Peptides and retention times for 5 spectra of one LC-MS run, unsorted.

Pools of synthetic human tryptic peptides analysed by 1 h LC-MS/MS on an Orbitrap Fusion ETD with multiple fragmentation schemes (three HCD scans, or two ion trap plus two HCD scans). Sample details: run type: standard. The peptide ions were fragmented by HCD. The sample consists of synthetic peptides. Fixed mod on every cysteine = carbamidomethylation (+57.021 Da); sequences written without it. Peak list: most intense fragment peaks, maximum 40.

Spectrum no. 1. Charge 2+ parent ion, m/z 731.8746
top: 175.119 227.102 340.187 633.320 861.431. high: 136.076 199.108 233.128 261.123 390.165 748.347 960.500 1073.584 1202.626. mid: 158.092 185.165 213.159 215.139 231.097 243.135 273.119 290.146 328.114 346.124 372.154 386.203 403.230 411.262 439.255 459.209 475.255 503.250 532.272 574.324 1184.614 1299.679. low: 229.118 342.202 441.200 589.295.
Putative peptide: YPELVLDTELDR
Probability correct: 0.99
Annotation: y1 at 175.119 | y2 at 290.146 | y3 at 403.230 | y4 at 532.272 | y5 at 633.320 | y6 at 748.347 | y7 at 861.431 | y8 at 960.500 | y9 at 1073.584 | y10 at 1202.626 | y11 at 1299.679 | b2 at 261.123 | b3 at 390.165 | b4 at 503.250 | y1-NH3 at 158.092 | y2-NH3 at 273.119 | y3-NH3 at 386.203 | y10-H2O at 1184.614 | b3-H2O at 372.154 | a2 at 233.128 | a4 at 475.255 | internal LV-CO at 185.165 | internal PE-CO at 199.108 | internal LV at 213.159 | internal EL-CO at 215.139 | internal PE at 227.102 | internal LD at 229.118 | internal TE at 231.097 | internal EL at 243.135 | internal DTE-H2O at 328.114 | internal PEL at 340.187 | internal ELV at 342.202 | internal DTE at 346.124 | internal PELV at 439.255 | internal LDTE at 459.209 | Imm-Y at 136.076
RT: 47.3 min

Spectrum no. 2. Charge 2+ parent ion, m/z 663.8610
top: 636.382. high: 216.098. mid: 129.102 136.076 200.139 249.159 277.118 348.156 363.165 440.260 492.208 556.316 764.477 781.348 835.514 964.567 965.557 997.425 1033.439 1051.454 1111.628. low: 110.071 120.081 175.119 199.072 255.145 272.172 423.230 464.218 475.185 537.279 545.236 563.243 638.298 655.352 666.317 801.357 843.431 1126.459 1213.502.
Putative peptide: TNFEAKPVPAPR
Probability correct: 0.99
Annotation: y1 at 175.119 | y2 at 272.172 | y4 at 440.260 | y6 at 636.382 | y7 at 764.477 | y8 at 835.514 | y10 at 1111.628 | y10++ at 556.316 | b2 at 216.098 | b3 at 363.165 | b4 at 492.208 | b5 at 563.243 | y2-NH3 at 255.145 | y4-NH3 at 423.230 | b2-NH3 at 199.072 | b4-NH3 at 475.185 | b5-H2O at 545.236 | parent-NH3++ at 655.352 | internal AK at 200.139 | internal FE at 277.118 | internal FEA at 348.156 | Imm-F at 120.081
RT: 24.7 min

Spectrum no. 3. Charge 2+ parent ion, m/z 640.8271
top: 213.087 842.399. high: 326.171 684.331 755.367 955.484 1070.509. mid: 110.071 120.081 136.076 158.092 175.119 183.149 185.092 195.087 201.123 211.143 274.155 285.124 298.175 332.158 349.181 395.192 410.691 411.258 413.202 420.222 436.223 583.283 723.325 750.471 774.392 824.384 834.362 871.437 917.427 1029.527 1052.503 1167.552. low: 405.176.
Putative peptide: LPDISATYASSR
Probability correct: 0.99
Annotation: y1 at 175.119 | y3 at 349.181 | y4 at 420.222 | y5 at 583.283 | y6 at 684.331 | y7 at 755.367 | y8 at 842.399 | y9 at 955.484 | y10 at 1070.509 | b2 at 211.143 | b3 at 326.171 | y1-NH3 at 158.092 | y3-NH3 at 332.158 | y8-H2O at 824.384 | y10-H2O at 1052.503 | a2 at 183.149 | a3 at 298.175 | internal PD-CO at 185.092 | internal IS at 201.123 | internal PD at 213.087 | internal PDIS at 413.202 | Imm-Y at 136.076
RT: 35.1 min

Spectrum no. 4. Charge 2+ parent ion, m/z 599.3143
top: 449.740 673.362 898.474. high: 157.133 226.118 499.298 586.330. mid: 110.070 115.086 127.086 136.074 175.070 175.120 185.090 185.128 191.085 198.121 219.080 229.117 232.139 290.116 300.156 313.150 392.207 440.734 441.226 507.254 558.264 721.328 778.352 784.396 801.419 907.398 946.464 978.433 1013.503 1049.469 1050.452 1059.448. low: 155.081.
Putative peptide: ALDPQSSPGLGR
Probability correct: 0.99
Annotation: y1 at 175.120 | y2 at 232.139 | y5 at 499.298 | y6 at 586.330 | y7 at 673.362 | y8 at 801.419 | y9 at 898.474 | y9++ at 449.740 | y10 at 1013.503 | y10++ at 507.254 | b2 at 185.128 | b3 at 300.156 | y8-NH3 at 784.396 | y8-H2O++ at 392.207 | y9-H2O++ at 440.734 | y9-NH3++ at 441.226 | a2 at 157.133 | internal PG-CO at 127.086 | internal PG at 155.081 | internal SS at 175.070 | internal SP at 185.090 | internal PQ-CO at 198.121 | internal PQ at 226.118 | internal LD at 229.117 | internal PQS at 313.150
RT: 27.2 min

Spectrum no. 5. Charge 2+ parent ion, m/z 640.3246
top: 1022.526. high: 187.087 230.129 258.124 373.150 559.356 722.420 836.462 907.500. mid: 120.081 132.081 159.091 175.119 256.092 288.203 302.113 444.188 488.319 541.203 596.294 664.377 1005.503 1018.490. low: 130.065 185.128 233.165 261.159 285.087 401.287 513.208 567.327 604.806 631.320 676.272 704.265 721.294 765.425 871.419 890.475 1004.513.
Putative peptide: AWDANYASLIR
Probability correct: 0.99
Annotation: y1 at 175.119 | y2 at 288.203 | y3 at 401.287 | y4 at 488.319 | y5 at 559.356 | y6 at 722.420 | y7 at 836.462 | y8 at 907.500 | y9 at 1022.526 | y10++ at 604.806 | b2 at 258.124 | b3 at 373.150 | b4 at 444.188 | b6 at 721.294 | y8-NH3 at 890.475 | y9-H2O at 1004.513 | y9-NH3 at 1005.503 | y10-NH3++ at 596.294 | b5-NH3 at 541.203 | b6-NH3 at 704.265 | a2 at 230.129 | parent-H2O++ at 631.320 | internal WD at 302.113 | Imm-W at 159.091
RT: 45.1 min